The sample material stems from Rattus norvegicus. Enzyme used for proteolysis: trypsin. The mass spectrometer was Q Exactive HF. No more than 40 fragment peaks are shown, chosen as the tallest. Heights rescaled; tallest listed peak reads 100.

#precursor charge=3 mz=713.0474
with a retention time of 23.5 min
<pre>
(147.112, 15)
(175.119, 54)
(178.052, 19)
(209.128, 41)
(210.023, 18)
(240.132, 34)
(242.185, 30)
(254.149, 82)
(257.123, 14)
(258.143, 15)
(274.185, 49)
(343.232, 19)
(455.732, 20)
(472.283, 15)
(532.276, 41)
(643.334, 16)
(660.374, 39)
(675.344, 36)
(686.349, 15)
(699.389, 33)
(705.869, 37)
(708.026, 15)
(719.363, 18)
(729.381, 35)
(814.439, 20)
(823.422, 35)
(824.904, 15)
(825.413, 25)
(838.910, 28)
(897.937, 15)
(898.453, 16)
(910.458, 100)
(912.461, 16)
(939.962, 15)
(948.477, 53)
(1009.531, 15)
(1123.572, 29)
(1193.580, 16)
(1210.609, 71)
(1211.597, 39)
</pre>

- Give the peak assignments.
  y1 175.12, y2 274.19, y4 532.28, y5 660.37, y6 823.42, y7 910.46, y7^2 455.73, y8 1009.53, y9 1123.57, y10 1210.61, y12^2 719.36, y15^2 897.94, y16^2 948.48, b2 242.19, b3 343.23, b7 814.44, y5-NH3 643.33, y10-NH3 1193.58, y14-NH3^2 838.91, y16-NH3^2 939.96, int(KE-H2O) 240.13, int(QQ) 257.12, int(KE) 258.14

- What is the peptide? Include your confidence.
  IKTTQQNISNVSYKEEVR (confident, 99%)

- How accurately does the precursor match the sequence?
  From the calculated m/z, 713.0464, an error of +1.3 ppm follows.

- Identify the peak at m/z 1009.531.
  m/z 1009.531 = y8; the last 8 residues (VSYKEEVR), charge 1+.

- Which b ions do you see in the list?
  b2, b3 and b7.